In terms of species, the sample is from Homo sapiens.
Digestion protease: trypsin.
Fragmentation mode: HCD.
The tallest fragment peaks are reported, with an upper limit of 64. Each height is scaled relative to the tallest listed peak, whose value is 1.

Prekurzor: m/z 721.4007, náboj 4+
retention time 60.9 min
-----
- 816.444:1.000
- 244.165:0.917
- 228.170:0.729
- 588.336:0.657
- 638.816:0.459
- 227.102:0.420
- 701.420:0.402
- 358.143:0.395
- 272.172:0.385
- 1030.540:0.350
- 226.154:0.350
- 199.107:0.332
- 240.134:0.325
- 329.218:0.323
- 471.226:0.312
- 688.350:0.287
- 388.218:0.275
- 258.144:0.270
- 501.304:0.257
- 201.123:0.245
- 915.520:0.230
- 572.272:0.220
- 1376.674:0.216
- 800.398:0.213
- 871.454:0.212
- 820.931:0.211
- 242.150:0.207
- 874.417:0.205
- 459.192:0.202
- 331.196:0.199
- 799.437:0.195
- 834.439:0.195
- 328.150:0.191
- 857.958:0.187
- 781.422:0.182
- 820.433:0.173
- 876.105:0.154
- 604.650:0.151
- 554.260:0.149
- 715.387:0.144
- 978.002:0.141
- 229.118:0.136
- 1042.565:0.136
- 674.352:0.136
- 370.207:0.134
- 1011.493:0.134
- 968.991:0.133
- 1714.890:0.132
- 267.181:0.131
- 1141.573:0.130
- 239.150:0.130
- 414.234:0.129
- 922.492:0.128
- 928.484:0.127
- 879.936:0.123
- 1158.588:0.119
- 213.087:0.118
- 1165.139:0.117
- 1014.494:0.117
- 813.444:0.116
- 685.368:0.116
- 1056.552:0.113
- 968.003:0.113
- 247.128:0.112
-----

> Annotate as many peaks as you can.
199.107 internal TP | 201.123 internal IS | 226.154 y2-H2O | 227.102 internal PE | 228.170 b2 | 229.118 internal DL | 240.134 internal SLG-H2O | 242.150 y5-H2O^2+ | 244.165 y2 | 258.144 internal SLG | 328.150 internal TPE | 329.218 b3 | 331.196 y3 | 358.143 internal PEM | 370.207 y4-H2O | 388.218 y4 | 459.192 internal TPEM | 471.226 internal PEMI | 501.304 y5 | 588.336 y6 | 685.368 internal PKISMQ | 701.420 y7 | 781.422 b7-H2O | 799.437 b7 | 816.444 y8 | 857.958 y16^2+ | 915.520 y9 | 1030.540 y10 | 1042.565 y19^2+ | 1141.573 y11-NH3 | 1158.588 y11 | 1376.674 y13 | 1714.890 y16

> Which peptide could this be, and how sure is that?
VKTPEMIIQKPKISMQDVDLSLGSPK
Reliability: very strong
Close rivals: none